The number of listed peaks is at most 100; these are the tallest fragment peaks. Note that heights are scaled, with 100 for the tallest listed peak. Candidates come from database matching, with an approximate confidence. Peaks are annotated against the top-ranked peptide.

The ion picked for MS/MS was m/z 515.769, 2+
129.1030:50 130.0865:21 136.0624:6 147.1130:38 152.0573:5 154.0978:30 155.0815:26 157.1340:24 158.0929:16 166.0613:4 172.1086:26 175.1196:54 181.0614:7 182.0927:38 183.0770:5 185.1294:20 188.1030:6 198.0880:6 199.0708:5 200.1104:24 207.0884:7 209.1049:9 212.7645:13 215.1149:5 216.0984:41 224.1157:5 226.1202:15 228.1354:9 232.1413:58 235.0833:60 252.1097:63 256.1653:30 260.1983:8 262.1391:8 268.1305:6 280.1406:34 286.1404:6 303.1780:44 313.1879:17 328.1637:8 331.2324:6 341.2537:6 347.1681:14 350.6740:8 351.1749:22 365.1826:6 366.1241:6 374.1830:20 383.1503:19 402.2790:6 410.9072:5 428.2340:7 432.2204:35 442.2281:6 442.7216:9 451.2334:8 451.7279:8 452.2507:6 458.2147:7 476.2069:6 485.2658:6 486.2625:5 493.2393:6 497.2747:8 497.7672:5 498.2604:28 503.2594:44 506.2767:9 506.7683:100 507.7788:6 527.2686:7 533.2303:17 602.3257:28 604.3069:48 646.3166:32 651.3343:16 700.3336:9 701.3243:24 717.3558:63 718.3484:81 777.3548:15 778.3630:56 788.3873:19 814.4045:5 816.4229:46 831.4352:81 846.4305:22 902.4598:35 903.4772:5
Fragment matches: 175.1196 = y1, 232.1413 = y2, 303.1780 = y3, 432.2204 = y4, 503.2594 = y5, 604.3069 = y6, 718.3484 = y7, 831.4352 = y8, 313.1879 = b3, 158.0929 = y1-NH3, 215.1149 = y2-NH3, 700.3336 = y7-H2O, 701.3243 = y7-NH3, 350.6740 = y7-H2O^2+, 814.4045 = y8-NH3, 182.0927 = b2-H2O, 183.0770 = b2-NH3, 172.1086 = a2, 506.7683 = p-H2O^2+
Assignment: QALNTAEAGR (near certain, 99%)
Calculated mass: 1029.5203 Da
Share of listed intensity explained: 37%
Bonds covered: 8 of 9
Source protein: Dihydrodipicolinate synthase family protein (BruAb2_0795, Q577J6)
Organism: Brucella abortus

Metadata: This one is from Brucella abortus. The sample: strain: 104-M; material: cells. Digestion: trypsin. The instrument was Q Exactive.